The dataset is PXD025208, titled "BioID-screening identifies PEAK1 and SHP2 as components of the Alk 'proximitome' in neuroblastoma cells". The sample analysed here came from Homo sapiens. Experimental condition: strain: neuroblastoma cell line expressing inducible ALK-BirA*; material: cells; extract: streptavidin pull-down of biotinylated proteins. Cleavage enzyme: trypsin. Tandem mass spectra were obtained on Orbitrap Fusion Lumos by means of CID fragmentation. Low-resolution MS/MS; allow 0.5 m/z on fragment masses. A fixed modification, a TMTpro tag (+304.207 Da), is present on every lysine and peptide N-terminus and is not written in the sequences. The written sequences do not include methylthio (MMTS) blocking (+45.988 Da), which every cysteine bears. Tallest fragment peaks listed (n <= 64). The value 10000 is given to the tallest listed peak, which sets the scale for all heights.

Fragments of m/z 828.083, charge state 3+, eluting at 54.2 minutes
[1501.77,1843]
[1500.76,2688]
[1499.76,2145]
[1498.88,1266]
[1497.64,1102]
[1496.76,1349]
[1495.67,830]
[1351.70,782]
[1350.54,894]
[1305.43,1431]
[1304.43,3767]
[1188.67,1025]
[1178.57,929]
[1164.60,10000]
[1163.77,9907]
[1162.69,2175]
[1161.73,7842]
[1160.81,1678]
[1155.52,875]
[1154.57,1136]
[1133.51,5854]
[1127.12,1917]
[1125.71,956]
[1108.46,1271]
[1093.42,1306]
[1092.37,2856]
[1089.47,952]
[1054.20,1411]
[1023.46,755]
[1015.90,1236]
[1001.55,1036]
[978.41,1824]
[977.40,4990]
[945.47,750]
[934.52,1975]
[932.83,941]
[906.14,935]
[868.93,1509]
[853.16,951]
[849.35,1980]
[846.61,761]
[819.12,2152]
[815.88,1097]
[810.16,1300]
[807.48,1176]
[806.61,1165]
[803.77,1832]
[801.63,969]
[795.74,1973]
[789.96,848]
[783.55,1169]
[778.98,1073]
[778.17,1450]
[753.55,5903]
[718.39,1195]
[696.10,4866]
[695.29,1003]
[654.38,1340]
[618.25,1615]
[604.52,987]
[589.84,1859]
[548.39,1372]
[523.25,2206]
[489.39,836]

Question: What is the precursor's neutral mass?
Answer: The value is 2481.227 Da, the product of (m/z − 1.00728) and 3.

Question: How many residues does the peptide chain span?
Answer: It has 15 residues.

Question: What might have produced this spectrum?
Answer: ALEQKPDDAQYYCQR
Conf.: 0.99

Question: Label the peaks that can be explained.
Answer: 1161.73 is b5-NH3, 753.55 is b8^2, 977.40 is y7, 696.10 is b7^2, 1304.43 is y10, 1092.37 is y8, 1162.69 is b5-NH3 isotope, 934.52 is b11^2, 589.84 is b5^2, 978.41 is y7 isotope, 618.25 is b3, 868.93 is y11^2, 778.17 is y5, 1305.43 is y10 isotope, 1054.20 is y14^2, 1093.42 is y8 isotope, 1015.90 is b12^2, 1154.57 is b14^2, 604.52 is y9^2, 853.16 is b10^2, 932.83 is y12^2, 906.14 is y6, 1178.57 is b5, 489.39 is y7^2 or b2

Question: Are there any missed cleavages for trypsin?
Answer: No, none.